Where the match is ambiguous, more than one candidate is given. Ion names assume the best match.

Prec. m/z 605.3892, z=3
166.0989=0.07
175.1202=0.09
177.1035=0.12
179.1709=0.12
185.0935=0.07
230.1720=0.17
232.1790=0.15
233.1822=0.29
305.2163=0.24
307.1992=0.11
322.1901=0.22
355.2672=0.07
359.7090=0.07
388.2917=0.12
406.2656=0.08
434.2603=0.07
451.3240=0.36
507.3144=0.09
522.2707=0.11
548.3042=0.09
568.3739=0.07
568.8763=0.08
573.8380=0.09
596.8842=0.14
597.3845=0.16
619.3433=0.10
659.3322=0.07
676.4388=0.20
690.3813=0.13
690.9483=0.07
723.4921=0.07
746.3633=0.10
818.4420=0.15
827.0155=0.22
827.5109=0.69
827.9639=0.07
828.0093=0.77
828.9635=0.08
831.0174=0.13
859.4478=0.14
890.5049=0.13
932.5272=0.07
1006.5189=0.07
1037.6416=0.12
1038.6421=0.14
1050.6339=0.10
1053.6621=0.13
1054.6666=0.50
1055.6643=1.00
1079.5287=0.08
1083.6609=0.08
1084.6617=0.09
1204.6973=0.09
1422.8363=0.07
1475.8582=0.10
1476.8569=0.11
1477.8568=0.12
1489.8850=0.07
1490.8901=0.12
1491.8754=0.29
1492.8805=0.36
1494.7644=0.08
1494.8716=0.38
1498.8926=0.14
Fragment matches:
| m/z | ion |
|---|---|
| 451.32 | y(1) |
| 690.95 | y(7)++ |
| 434.26 | b(1) |
| 548.30 | b(2) |
| 619.34 | b(3) |
| 690.38 | b(4) |
| 818.44 | b(5) |
| 406.27 | a(1) |
| 305.22 | intact tag |
Match: [TMTpro]-ENAAQLK[TMTpro]K[TMTpro]
Confidence: fairly confident, 90%
Modified residues: a TMTpro tag on the N-terminus, a TMTpro tag on K7 and a TMTpro tag on K8 | Calculated mass: 1813.1243 Da | Cleavages seen: 6 of 7 | Taxon: Mus musculus | Measured neutral mass: 1813.146 Da

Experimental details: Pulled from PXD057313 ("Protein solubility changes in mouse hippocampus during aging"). The sample originates from Mus musculus. Sample details: run type: fraction series; material: hippocampus; fraction: 6. The protease used was trypsin. MS/MS on Orbitrap Exploris 480, fragmentation by HCD.